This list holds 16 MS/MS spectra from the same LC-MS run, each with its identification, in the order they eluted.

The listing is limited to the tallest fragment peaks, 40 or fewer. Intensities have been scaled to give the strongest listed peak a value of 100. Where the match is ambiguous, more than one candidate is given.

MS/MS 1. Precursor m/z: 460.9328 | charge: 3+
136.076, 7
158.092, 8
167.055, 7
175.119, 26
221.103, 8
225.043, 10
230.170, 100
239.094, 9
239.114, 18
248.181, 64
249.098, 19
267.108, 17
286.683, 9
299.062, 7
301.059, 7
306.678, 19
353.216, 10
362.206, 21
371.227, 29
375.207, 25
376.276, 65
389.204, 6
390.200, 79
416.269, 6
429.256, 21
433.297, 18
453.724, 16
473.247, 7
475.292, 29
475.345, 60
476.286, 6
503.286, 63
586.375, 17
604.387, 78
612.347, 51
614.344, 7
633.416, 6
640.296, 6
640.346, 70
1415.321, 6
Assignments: y1+ 376.28 | y2+ 475.35 | y3+ 604.39 | y4++ 371.23 | b1+ 390.20 | b2+ 503.29 | b3+ 640.35 | b4++ 389.20 | b5++ 453.72 | y3-H2O+ 586.38 | a1+ 362.21 | a2+ 475.29 | a3+ 612.35 | internal HE-CO 239.11 | internal HE-H2O 249.10 | internal HE 267.11 | cleaved tag 230.17
Likeliest peptide: (+229.16)-C(+57.02)LHHEVK(+229.16)
Match confidence: 99%
Mass error: +1.2 ppm | Backbone bonds with an ion: 6 of 6 | Measured neutral mass: 1379.777 Da

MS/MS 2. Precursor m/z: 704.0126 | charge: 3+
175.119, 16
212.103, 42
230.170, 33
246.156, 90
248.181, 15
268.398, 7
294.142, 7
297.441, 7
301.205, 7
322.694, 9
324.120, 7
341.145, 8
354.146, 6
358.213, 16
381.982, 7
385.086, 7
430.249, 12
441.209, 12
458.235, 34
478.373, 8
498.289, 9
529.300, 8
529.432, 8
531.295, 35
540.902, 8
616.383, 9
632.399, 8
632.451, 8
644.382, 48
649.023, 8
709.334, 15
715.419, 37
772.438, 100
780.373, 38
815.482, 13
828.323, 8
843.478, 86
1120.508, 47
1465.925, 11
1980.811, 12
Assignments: y1+ 175.12 | y2+ 246.16 | y4+ 458.24 | y7+ 709.33 | y8+ 780.37 | y11+ 1120.51 | b1+ 301.21 | b2+ 430.25 | b3+ 531.30 | b4+ 644.38 | b5+ 715.42 | b6+ 772.44 | b7+ 843.48 | y4-NH3+ 441.21 | a4+ 616.38 | a7+ 815.48 | internal PN 212.10 | internal PNE 341.15 | cleaved tag 230.17
Likeliest peptide: (+229.16)-AETLAGAM(+15.99)PNEAGGHPDAR
Match confidence: 99%
Mass error: +2.3 ppm | Backbone bonds with an ion: 13 of 18 | Measured neutral mass: 2109.016 Da

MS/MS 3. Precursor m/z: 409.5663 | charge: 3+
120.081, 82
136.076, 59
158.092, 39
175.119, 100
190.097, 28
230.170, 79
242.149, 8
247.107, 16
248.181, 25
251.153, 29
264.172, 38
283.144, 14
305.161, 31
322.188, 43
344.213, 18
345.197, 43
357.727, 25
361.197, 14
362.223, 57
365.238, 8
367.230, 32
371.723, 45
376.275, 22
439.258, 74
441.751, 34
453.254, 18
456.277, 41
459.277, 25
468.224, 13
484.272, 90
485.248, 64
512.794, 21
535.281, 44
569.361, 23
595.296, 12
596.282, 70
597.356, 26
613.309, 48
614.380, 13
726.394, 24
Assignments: y1+ 175.12 | y2+ 322.19 | y3+ 485.25 | y4+ 613.31 | y5+ 726.39 | y6++ 441.75 | b1+ 345.20 | b2++ 251.15 | b3+ 614.38 | b4++ 371.72 | b5++ 453.25 | y1-NH3+ 158.09 | y2-NH3+ 305.16 | y3-NH3+ 468.22 | y4-H2O+ 595.30 | y4-NH3+ 596.28 | b2-NH3+ 484.27 | b2-H2O++ 242.15 | b3-NH3+ 597.36 | imm(F) 120.08 | imm(Y) 136.08 | cleaved tag 230.17
Likeliest peptide: (+229.16)-DRLQYFR
Match confidence: 99%
Mass error: +0.0 ppm | Backbone bonds with an ion: 6 of 6 | Measured neutral mass: 1225.677 Da

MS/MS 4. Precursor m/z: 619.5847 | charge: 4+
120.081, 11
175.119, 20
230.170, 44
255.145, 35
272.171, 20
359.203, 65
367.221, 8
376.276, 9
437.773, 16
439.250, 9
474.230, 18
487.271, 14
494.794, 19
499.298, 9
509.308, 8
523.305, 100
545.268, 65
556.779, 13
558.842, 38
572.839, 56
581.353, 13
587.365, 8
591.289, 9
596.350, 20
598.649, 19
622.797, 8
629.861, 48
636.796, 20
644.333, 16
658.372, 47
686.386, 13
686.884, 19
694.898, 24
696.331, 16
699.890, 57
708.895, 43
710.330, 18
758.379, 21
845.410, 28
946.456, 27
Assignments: y1+ 175.12 | y2+ 272.17 | y3+ 359.20 | y4+ 474.23 | y5+ 545.27 | y6+ 644.33 | y7+ 758.38 | y8+ 845.41 | y9+ 946.46 | b4++ 437.77 | b5++ 494.79 | b6++ 523.31 | b7++ 572.84 | b8++ 629.86 | b9++ 658.37 | b10++ 708.90 | y2-NH3+ 255.15 | b10-H2O++ 699.89 | cleaved tag 230.17
Likeliest peptide: (+229.16)-K(+229.16)GTENGVNGTLTSNVADSPR
Match confidence: 99%
Mass error: -1.4 ppm | Backbone bonds with an ion: 16 of 19 | Measured neutral mass: 2474.310 Da

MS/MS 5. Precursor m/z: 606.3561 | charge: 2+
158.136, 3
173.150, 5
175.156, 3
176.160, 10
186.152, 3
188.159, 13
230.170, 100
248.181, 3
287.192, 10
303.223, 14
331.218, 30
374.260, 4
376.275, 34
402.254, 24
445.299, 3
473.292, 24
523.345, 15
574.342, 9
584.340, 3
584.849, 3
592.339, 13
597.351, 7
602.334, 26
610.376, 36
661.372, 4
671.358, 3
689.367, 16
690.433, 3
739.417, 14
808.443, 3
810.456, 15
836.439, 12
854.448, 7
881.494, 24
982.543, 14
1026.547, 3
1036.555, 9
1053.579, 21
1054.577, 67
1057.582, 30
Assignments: y1+ 376.28 | y2+ 523.35 | y3+ 610.38 | y4+ 739.42 | y5+ 810.46 | y6+ 881.49 | b1+ 331.22 | b2+ 402.25 | b3+ 473.29 | b4+ 602.33 | b5+ 689.37 | b6+ 836.44 | b5-H2O+ 671.36 | a1+ 303.22 | a2+ 374.26 | a3+ 445.30 | a4+ 574.34 | a5+ 661.37 | a6+ 808.44 | prec-H2O++ 597.35 | cleaved tag 230.17
Likeliest peptide: (+229.16)-TAAESFK(+229.16)
Match confidence: 99%
Mass error: +1.1 ppm | Backbone bonds with an ion: 6 of 6 | Measured neutral mass: 1210.698 Da

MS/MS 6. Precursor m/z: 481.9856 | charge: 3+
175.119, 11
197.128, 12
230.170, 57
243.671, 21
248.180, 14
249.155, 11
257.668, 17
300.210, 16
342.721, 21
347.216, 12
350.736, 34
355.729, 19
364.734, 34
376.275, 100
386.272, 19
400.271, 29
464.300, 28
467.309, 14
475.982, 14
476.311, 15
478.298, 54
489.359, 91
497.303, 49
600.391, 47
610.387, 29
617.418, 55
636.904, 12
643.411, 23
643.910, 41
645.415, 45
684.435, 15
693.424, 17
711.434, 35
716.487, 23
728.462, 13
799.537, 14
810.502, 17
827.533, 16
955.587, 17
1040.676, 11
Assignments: y1+ 376.28 | y2+ 489.36 | y3+ 617.42 | y4+ 716.49 | b1+ 386.27 | b2++ 257.67 | b4+ 728.46 | b4++ 364.73 | b5+ 827.53 | b6+ 955.59 | b6++ 478.30 | y3-NH3+ 600.39 | b2-NH3+ 497.30 | b2-NH3++ 249.16 | b3-NH3+ 610.39 | b4-NH3+ 711.43 | b4-H2O++ 355.73 | b5-NH3+ 810.50 | a5+ 799.54 | prec-H2O+++ 475.98 | prec-NH3+++ 476.31 | cleaved tag 230.17
Likeliest peptide: (+229.16)-RQLTVQLK(+229.16)
Match confidence: 99%
Mass error: +0.8 ppm | Backbone bonds with an ion: 6 of 7 | Measured neutral mass: 1442.935 Da

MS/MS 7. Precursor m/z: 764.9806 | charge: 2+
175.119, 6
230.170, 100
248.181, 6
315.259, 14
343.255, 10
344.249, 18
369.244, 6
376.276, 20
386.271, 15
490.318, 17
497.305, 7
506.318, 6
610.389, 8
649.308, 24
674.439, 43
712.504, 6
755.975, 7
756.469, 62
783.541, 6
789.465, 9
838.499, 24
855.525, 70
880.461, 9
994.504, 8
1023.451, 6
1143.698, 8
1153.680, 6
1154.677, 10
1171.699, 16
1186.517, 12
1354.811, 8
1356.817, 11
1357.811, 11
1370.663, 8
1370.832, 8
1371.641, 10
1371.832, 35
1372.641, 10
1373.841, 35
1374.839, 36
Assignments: y1+ 376.28 | y2+ 490.32 | y4+ 674.44 | y5+ 789.47 | y8+ 1143.70 | b1+ 386.27 | b5+ 855.53 | b8+ 1153.68 | b2-NH3+ 497.31 | b3-NH3+ 610.39 | b5-NH3+ 838.50 | prec-H2O++ 755.98 | prec-NH3++ 756.47 | cleaved tag 230.17
Likeliest peptide: (+229.16)-RQIIDAINK(+229.16)
Match confidence: 99%
Mass error: -2.4 ppm | Backbone bonds with an ion: 5 of 8 | Measured neutral mass: 1527.947 Da
Apparently also in the isolation window: (+229.16)-IYGTTDNLC(+57.02)SR, charge 2, m/z 764.88; its peaks: y1+ 175.12 | b2+ 506.32 | y5+ 649.31 | b6+ 880.46 | b7+ 994.50 | y9+ 1023.45 | y10+ 1186.52

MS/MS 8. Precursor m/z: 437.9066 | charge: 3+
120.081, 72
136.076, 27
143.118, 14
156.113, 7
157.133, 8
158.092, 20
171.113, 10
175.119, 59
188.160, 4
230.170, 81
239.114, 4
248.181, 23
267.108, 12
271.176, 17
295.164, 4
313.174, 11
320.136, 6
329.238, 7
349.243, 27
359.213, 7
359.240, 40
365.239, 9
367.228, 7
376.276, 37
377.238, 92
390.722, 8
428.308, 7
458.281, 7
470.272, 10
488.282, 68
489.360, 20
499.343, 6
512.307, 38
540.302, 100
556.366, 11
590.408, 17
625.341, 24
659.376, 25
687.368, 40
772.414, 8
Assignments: y1+ 175.12 | y3+ 359.24 | y4+ 488.28 | y5+ 625.34 | y5++ 313.17 | y6+ 772.41 | b1+ 377.24 | b2+ 540.30 | b3+ 687.37 | y1-NH3+ 158.09 | y2-NH3+ 271.18 | y4-H2O+ 470.27 | a1+ 349.24 | a2+ 512.31 | a3+ 659.38 | internal HE-CO 239.11 | internal HE 267.11 | imm(F) 120.08 | imm(Y) 136.08 | cleaved tag 230.17
Likeliest peptide: (+229.16)-FYFHEALR
Match confidence: 99%
Mass error: +0.4 ppm | Backbone bonds with an ion: 6 of 7 | Measured neutral mass: 1310.698 Da

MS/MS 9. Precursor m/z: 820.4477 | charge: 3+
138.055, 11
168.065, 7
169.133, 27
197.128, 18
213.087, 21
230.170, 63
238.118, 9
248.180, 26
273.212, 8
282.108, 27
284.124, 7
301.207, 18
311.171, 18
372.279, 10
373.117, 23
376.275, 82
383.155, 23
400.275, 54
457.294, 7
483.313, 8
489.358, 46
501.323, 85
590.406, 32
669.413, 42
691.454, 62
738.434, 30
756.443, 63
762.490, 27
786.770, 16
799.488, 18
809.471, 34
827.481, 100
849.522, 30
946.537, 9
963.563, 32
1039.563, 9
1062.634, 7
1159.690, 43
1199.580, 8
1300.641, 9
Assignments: y1+ 376.28 | y2+ 489.36 | y3+ 590.41 | y4+ 691.45 | y5+ 762.49 | y6+ 849.52 | y7+ 963.56 | y8+ 1062.63 | y9+ 1159.69 | b1+ 301.21 | b2+ 400.28 | b3+ 501.32 | b5+ 669.41 | b6+ 756.44 | b7+ 827.48 | b9+ 1039.56 | b10+ 1199.58 | b11+ 1300.64 | y7-NH3+ 946.54 | b3-H2O+ 483.31 | b6-H2O+ 738.43 | b7-H2O+ 809.47 | a1+ 273.21 | a2+ 372.28 | a7+ 799.49 | internal PV-CO 169.13 | internal PV 197.13 | internal PD 213.09 | internal APD 284.12 | internal PVN 311.17 | internal PDC(+57.02) 373.12 | cleaved tag 230.17
Likeliest peptide: (+229.16)-AVTPASAPDC(+57.02)TPVNSATTLK(+229.16)
Match confidence: 99%
Mass error: +2.8 ppm | Backbone bonds with an ion: 17 of 19 | Measured neutral mass: 2458.321 Da

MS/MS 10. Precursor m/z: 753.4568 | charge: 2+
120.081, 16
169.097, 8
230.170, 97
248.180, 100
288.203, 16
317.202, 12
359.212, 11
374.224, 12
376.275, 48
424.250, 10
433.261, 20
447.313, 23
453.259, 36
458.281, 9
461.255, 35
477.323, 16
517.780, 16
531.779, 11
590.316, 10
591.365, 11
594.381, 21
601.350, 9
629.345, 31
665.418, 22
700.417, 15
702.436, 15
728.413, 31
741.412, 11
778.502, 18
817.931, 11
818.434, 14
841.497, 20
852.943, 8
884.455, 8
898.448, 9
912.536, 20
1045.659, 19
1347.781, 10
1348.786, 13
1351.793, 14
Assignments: y1+ 376.28 | y2+ 447.31 | y3+ 594.38 | y4+ 665.42 | y5+ 778.50 | y8+ 1045.66 | b1+ 317.20 | b2+ 374.22 | b3+ 461.26 | b5+ 629.35 | b6+ 728.41 | b7+ 841.50 | b8+ 912.54 | a3+ 433.26 | a5+ 601.35 | a6+ 700.42 | internal PA 169.10 | imm(F) 120.08 | cleaved tag 230.17
Likeliest peptide: (+229.16)-SGSPAVLAFAK(+229.16)
Match confidence: 99%
Mass error: -1.9 ppm | Backbone bonds with an ion: 9 of 10 | Measured neutral mass: 1504.899 Da

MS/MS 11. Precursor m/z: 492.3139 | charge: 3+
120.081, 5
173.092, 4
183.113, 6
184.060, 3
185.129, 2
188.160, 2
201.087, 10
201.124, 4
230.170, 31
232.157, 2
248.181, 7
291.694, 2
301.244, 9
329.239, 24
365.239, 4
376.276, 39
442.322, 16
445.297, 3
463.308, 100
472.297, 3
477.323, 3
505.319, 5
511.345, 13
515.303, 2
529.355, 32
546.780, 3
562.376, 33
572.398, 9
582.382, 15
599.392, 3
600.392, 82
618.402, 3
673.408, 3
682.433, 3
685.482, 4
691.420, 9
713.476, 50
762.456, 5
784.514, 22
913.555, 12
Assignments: y1+ 376.28 | y2+ 463.31 | y2++ 232.16 | y3+ 562.38 | y4+ 691.42 | y5+ 762.46 | b1+ 329.24 | b2+ 442.32 | b3+ 529.36 | b4+ 600.39 | b5+ 713.48 | b6+ 784.51 | b7+ 913.56 | y2-H2O+ 445.30 | y4-H2O+ 673.41 | b3-H2O+ 511.35 | b4-H2O+ 582.38 | a1+ 301.24 | a4+ 572.40 | a5+ 685.48 | internal AE-CO 173.09 | internal IS-H2O 183.11 | internal AL 185.13 | internal AE 201.09 | internal IS 201.12 | cleaved tag 230.17
Likeliest peptide: (+229.16)-VISALAEVSK(+229.16)
Match confidence: 99%
Mass error: +1.8 ppm | Backbone bonds with an ion: 9 of 9 | Measured neutral mass: 1473.920 Da

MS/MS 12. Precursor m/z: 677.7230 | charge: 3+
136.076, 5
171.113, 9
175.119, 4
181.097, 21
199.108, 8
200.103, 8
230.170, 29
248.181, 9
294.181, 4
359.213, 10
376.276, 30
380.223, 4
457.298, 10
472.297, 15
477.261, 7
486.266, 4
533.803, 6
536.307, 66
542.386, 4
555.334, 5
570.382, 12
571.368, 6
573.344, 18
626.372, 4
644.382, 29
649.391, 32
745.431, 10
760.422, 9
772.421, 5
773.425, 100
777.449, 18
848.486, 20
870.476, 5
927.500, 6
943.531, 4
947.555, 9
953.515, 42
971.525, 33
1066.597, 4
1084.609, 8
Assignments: y1+ 376.28 | y2+ 536.31 | y3+ 649.39 | y4+ 777.45 | y5+ 848.49 | y6+ 947.56 | b1+ 359.21 | b2+ 472.30 | b3+ 573.34 | b4+ 644.38 | b5+ 773.43 | b6+ 870.48 | b7+ 971.53 | b8+ 1084.61 | y4-NH3+ 760.42 | b3-H2O+ 555.33 | b4-H2O+ 626.37 | b7-H2O+ 953.52 | b8-H2O+ 1066.60 | a5+ 745.43 | a7+ 943.53 | internal VA 171.11 | internal PT-H2O 181.10 | internal PT 199.11 | internal AQ 200.10 | cleaved tag 230.17
Likeliest peptide: (+229.16)-ELTAEPTIVAQLC(+57.02)K(+229.16)
Match confidence: 99%
Mass error: -0.8 ppm | Backbone bonds with an ion: 13 of 13 | Measured neutral mass: 2030.147 Da

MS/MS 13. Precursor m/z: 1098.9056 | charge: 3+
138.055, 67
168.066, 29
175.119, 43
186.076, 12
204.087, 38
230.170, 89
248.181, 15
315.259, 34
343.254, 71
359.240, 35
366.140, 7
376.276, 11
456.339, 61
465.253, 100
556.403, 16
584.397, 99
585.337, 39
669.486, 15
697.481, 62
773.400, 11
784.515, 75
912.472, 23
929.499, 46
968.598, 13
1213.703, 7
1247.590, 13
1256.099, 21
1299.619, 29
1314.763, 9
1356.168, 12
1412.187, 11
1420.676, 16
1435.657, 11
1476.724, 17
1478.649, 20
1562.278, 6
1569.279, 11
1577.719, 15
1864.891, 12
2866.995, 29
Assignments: y1+ 175.12 | y3+ 359.24 | y5+ 585.34 | y8+ 929.50 | y8++ 465.25 | y24++ 1256.10 | y25++ 1299.62 | y26++ 1356.17 | y28++ 1476.72 | b1+ 343.25 | b2+ 456.34 | b3+ 584.40 | b4+ 697.48 | b5+ 784.52 | b7+ 968.60 | b10+ 1213.70 | y8-NH3+ 912.47 | y13-NH3+ 1478.65 | y14-NH3+ 1577.72 | y24-NH3++ 1247.59 | a1+ 315.26 | a3+ 556.40 | a4+ 669.49 | cleaved tag 230.17
Likeliest peptide: (+229.16)-LLQISPSSGTTVTSVVGFSC(+57.02)DGMRPEAIR
Match confidence: 90%
Mass error: -0.0 ppm | Backbone bonds with an ion: 11 of 28 | Measured neutral mass: 3293.695 Da

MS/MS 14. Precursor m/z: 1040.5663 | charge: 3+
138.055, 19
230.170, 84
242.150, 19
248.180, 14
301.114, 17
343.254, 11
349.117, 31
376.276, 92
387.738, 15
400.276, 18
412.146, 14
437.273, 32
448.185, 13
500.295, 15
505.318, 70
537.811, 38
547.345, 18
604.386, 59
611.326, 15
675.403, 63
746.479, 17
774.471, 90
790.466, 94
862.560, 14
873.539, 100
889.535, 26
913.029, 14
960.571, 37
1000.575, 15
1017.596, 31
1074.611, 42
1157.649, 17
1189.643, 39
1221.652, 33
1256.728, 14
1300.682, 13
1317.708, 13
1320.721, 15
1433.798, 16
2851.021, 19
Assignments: y1+ 376.28 | y2+ 505.32 | y3+ 604.39 | y4+ 790.47 | y5+ 889.54 | y8+ 1189.64 | y9+ 1317.71 | b2+ 400.28 | b3+ 547.35 | b4+ 675.40 | b5+ 774.47 | b6+ 873.54 | b7+ 960.57 | b8+ 1017.60 | b9+ 1074.61 | b10+ 1221.65 | b11+ 1320.72 | b12+ 1433.80 | y6-H2O++ 500.30 | y9-NH3+ 1300.68 | b8-NH3+ 1000.58 | b10-CH4SO+ 1157.65 | b11-CH4SO+ 1256.73 | a5+ 746.48 | internal LQ 242.15 | internal QGD 301.11 | internal SGGM(+15.99) 349.12 | cleaved tag 230.17
Likeliest peptide: (+229.16)-GLFQVVSGGM(+15.99)VLQLQQGDQVWVEK(+229.16)
Match confidence: 98%
Mass error: -3.8 ppm | Backbone bonds with an ion: 18 of 23 | Measured neutral mass: 3118.677 Da

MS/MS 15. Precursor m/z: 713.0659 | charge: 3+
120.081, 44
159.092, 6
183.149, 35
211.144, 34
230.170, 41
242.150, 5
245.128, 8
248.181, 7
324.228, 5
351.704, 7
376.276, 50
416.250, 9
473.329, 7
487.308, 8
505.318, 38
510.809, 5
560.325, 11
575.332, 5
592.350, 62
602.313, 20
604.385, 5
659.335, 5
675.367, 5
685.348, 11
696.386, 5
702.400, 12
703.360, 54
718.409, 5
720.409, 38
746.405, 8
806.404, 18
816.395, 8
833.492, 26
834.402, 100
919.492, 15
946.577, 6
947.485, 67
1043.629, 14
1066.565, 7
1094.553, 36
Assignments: y1+ 376.28 | y2+ 505.32 | y3+ 592.35 | y4+ 720.41 | y5+ 833.49 | y6+ 946.58 | y7+ 1043.63 | b1+ 416.25 | b3+ 602.31 | b4+ 703.36 | b5+ 834.40 | b6+ 947.49 | b7+ 1094.55 | y2-H2O+ 487.31 | y4-H2O+ 702.40 | y4-H2O++ 351.70 | b4-H2O+ 685.35 | b5-H2O+ 816.40 | a4+ 675.37 | a5+ 806.40 | a6+ 919.49 | a7+ 1066.57 | internal PL-CO 183.15 | internal PL 211.14 | internal IQ 242.15 | internal FP 245.13 | internal PLI 324.23 | imm(F) 120.08 | imm(W) 159.09 | cleaved tag 230.17
Likeliest peptide: (+229.16)-WGETMIFPLIQSEK(+229.16)
Match confidence: 99%
Mass error: +3.0 ppm | Backbone bonds with an ion: 12 of 13 | Measured neutral mass: 2136.176 Da

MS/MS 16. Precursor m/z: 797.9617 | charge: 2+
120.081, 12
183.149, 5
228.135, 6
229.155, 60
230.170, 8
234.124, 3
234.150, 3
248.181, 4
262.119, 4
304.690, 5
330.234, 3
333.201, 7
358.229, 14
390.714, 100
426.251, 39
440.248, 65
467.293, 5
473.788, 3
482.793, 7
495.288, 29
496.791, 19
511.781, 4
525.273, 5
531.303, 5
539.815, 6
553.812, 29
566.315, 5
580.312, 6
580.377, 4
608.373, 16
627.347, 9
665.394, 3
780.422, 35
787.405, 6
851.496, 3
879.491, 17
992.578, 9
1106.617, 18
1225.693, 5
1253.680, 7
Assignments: y2+ 229.16 | b1+ 358.23 | b2+ 495.29 | b3+ 608.37 | b4+ 665.39 | b5+ 780.42 | b6+ 879.49 | b6++ 440.25 | b7+ 992.58 | b7++ 496.79 | b8+ 1106.62 | b8++ 553.81 | b9+ 1253.68 | b9++ 627.35 | a1+ 330.23 | a2+ 467.29 | a3+ 580.38 | a6+ 851.50 | a9+ 1225.69 | internal LN 228.14 | internal NF-CO 234.12 | internal NF 262.12 | imm(F) 120.08 | cleaved tag 230.17
Likeliest peptide: (+229.16)-QHLGDVLNFLPL
Match confidence: 99%
Mass error: +0.4 ppm | Backbone bonds with an ion: 10 of 11 | Measured neutral mass: 1593.909 Da

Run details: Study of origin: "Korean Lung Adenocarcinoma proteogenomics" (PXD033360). The sample under study is from Homo sapiens. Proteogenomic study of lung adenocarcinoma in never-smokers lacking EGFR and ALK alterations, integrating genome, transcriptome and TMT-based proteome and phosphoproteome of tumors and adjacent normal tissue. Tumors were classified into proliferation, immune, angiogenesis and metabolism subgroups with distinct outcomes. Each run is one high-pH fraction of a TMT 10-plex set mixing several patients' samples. Conditions of this sample: material: lung tissue; clinical group: never-smoker lung adenocarcinoma without EGFR or ALK alteration; extract: tryptic peptides, high-pH reversed-phase fraction, global proteome; fraction: 19. Proteolytic enzyme: trypsin. The instrument was Q Exactive, and the fragmentation method was HCD.